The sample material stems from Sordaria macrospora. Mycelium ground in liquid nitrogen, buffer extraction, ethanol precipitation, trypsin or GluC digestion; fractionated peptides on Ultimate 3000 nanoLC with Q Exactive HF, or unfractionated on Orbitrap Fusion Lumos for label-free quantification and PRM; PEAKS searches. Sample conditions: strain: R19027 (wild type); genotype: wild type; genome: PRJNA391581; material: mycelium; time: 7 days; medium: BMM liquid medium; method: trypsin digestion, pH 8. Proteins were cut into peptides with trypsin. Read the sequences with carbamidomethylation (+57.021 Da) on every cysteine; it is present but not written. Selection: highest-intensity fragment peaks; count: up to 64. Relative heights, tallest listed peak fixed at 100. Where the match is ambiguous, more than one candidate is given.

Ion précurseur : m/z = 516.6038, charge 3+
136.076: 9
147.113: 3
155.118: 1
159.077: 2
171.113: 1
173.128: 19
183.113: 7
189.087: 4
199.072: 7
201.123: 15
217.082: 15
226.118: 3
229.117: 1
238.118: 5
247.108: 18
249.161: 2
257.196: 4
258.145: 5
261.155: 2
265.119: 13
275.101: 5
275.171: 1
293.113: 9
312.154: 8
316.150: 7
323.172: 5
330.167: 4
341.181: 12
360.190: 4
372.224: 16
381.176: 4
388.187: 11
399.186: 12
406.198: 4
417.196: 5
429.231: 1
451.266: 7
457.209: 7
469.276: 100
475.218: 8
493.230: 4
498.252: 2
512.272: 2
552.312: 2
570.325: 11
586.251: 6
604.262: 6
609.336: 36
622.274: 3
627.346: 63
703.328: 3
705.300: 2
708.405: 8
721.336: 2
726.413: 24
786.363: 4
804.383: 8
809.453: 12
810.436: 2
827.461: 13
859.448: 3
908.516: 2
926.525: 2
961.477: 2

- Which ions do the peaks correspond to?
  m/z 147.11: y1 +K
m/z 275.17: y2 +Q
m/z 372.22: y3 +P
m/z 469.28: y4 +P
m/z 570.33: y5 +T
m/z 627.35: y6 +G
m/z 726.41: y7 +V
m/z 827.46: y8 +T
m/z 926.53: y9 +V
m/z 293.11: b2 +EY
m/z 406.20: b3 +L
m/z 493.23: b4 +S
m/z 622.27: b5 +E
m/z 721.34: b6 +V
m/z 258.15: y2-17
m/z 451.27: y4-18
m/z 552.31: y5-18
m/z 609.34: y6-18
m/z 708.41: y7-18
m/z 809.45: y8-18
m/z 810.44: y8-17
m/z 908.52: y9-18
m/z 275.10: b2-18
m/z 388.19: b3-18
m/z 475.22: b4-18
m/z 604.26: b5-18
m/z 703.33: b6-18
m/z 804.38: b7-18
m/z 265.12: a2
m/z 159.08: internal GT
m/z 173.13: internal LS-28
m/z 183.11: internal LS-18
m/z 189.09: internal SE-28
m/z 199.07: internal SE-18
m/z 201.12: internal LS
m/z 217.08: internal SE
m/z 226.12: internal PQ
m/z 229.12: internal EV
m/z 312.15: internal LSE-18
m/z 316.15: internal SEV
m/z 323.17: internal PPQ
m/z 330.17: internal LSE
m/z 417.20: internal SEVT
m/z 429.23: internal LSEV
m/z 136.08: immonium Y

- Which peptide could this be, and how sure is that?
  EYLSEVTVGTPPQK (firm)

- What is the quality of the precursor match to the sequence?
  Computed m/z 516.6032, giving +1.1 ppm error.

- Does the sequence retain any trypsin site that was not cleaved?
  No site was missed.

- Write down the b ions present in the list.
  b2, b3, b4, b5 and b6.

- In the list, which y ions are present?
  y1, y2, y3, y4, y5, y6, y7, y8 and y9.